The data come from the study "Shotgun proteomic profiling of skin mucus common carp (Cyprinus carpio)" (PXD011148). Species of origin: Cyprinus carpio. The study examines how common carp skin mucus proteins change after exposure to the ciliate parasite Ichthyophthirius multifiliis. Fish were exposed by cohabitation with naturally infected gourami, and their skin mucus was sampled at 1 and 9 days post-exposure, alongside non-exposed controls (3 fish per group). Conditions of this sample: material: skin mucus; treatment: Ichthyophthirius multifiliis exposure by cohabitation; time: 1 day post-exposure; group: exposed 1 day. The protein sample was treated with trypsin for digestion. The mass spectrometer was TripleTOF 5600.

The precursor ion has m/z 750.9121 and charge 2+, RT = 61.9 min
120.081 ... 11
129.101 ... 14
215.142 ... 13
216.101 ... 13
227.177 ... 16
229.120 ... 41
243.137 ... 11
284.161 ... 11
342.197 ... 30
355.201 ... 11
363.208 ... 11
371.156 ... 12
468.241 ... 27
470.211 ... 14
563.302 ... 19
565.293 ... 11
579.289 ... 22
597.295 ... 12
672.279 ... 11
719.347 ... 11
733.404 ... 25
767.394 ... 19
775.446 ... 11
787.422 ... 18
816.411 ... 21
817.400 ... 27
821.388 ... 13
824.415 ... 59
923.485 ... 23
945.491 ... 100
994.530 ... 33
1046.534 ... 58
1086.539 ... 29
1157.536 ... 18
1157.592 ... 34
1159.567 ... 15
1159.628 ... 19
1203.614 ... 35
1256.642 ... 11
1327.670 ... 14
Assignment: VEILTPDGISLESK
P(correct): 0.90
Chemical formula: C66H113N15O24; Explained intensity: 35%; Backbone bonds with an ion: 6 of 13; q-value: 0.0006; Measured neutral mass: 1499.810 Da; Stretches of unproven order: V1-E2, P6-D7, G8-I9, S10-K14
Peaks accounted for:
mz,ion
563.302,y(5)
733.404,y(7)
945.491,y(9)
1046.534,y(10)
1159.628,y(11)
229.120,b(2)
342.197,b(3)
129.101,y(1)-H2O
371.156,internal-TPDG